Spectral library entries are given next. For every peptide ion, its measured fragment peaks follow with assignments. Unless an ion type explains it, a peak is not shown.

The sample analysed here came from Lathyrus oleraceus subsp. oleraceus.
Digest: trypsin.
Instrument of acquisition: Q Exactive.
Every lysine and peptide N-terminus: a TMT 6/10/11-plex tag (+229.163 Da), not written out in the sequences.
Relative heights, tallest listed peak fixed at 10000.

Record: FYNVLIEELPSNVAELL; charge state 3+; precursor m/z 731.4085
132.102 / 498 "y1"
167.082 / 395 "int. PS-H2O"
185.092 / 457 "int. PS"
186.124 / 391 "int. NV-CO"
202.083 / 315 "int. SN"
214.118 / 401 "int. NV"
215.139 / 698 "int. IE-CO"
230.170 / 762 "intact tag"
241.082 / 437 "int. EE-H2O"
243.134 / 987 "int. IE"
245.186 / 654 "y2"
259.092 / 736 "int. EE"
281.124 / 1411 "int. PSN-H2O"
299.135 / 2349 "int. PSN"
301.150 / 256 "int. SNV"
349.243 / 404 "a1"
372.175 / 393 "int. IEE"
377.238 / 1443 "b1"
398.203 / 1539 "int. PSNV"
469.240 / 465 "int. PSNVA"
512.308 / 461 "a2"
540.302 / 1589 "b2"
598.283 / 414 "int. PSNVAE"
626.349 / 850 "a3"
654.344 / 8604 "b3"
725.418 / 2583 "a4"
753.413 / 10000 "b4"
838.502 / 479 "a5"
866.497 / 7695 "b5"
979.581 / 2263 "b6"
1108.625 / 1339 "b7"
1237.666 / 1296 "b8"
Confidence: firm, 99%

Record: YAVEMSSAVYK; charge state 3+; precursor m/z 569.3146
136.076 / 811 "Imm-Y"
230.170 / 2058 "intact tag"
365.238 / 515 "a1"
376.275 / 3447 "y1"
393.233 / 1331 "b1"
436.276 / 499 "a2"
464.271 / 3472 "b2"
535.344 / 643 "a3"
539.339 / 6714 "y2"
563.339 / 4312 "b3"
638.407 / 1724 "y3"
664.387 / 947 "a4"
692.381 / 10000 "b4"
709.445 / 536 "y4"
795.427 / 179 "a5"
796.482 / 254 "y5"
823.422 / 1361 "b5"
883.514 / 129 "y6"
892.443 / 974 "b6-H2O"
910.454 / 675 "b6"
979.475 / 1361 "b7-H2O"
997.485 / 384 "b7"
1050.511 / 201 "b8-H2O"
Confidence: firm, 99%

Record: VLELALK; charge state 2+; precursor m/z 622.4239
230.170 / 10000 "intact tag"
301.243 / 3167 "a1"
329.238 / 4342 "b1"
356.217 / 324 "int. LEL"
376.275 / 3815 "y1"
414.328 / 338 "a2"
427.255 / 322 "int. LELA"
442.322 / 2543 "b2"
489.360 / 2109 "y2"
543.370 / 777 "a3"
560.397 / 2471 "y3"
571.365 / 5159 "b3"
656.454 / 519 "y4-NH3"
673.481 / 1876 "y4"
684.449 / 3015 "b4"
755.486 / 3330 "b5"
802.523 / 1118 "y5"
868.572 / 953 "b6"
915.608 / 2133 "y6"
1243.838 / 6303 "parent"
Confidence: firm, 99%

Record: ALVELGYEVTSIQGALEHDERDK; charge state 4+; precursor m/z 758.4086
136.076 / 6611 "Imm-Y"
173.129 / 726 "int. VT-CO"
193.097 / 989 "int. GY-CO"
201.123 / 771 "int. VT"
221.093 / 667 "int. GY"
230.170 / 3477 "intact tag"
293.113 / 1020 "int. YE"
301.207 / 1591 "b1"
376.275 / 2362 "y1"
414.291 / 3010 "b2"
513.360 / 2151 "b3"
614.407 / 688 "a4"
642.402 / 6357 "b4"
755.485 / 3389 "b5"
812.507 / 10000 "b6"
947.576 / 718 "a7"
975.570 / 1693 "b7"
1028.535 / 2327 "y6"
1104.616 / 2778 "b8"
1341.698 / 564 "y9"
1398.713 / 3491 "y10"
1509.756 / 3152 "y11-NH3"
1526.779 / 1814 "y11"
1639.856 / 1104 "y12"
1726.888 / 1224 "y13"
1827.928 / 2095 "y14"
Confidence: firm, 99%

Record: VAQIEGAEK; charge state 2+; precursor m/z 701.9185
230.170 / 10000 "intact tag"
301.243 / 2273 "a1"
329.238 / 2659 "b1"
372.280 / 399 "a2"
376.275 / 2354 "y1"
400.275 / 2251 "b2"
500.338 / 865 "a3"
505.317 / 886 "y2"
528.334 / 4040 "b3"
633.376 / 2111 "y4"
641.418 / 856 "b4"
762.418 / 1916 "y5"
770.461 / 1390 "b5"
827.481 / 506 "b6"
875.506 / 861 "y6"
898.520 / 514 "b7"
1027.560 / 622 "b8"
1074.602 / 1413 "y8"
1402.832 / 4104 "parent"
Confidence: firm, 99%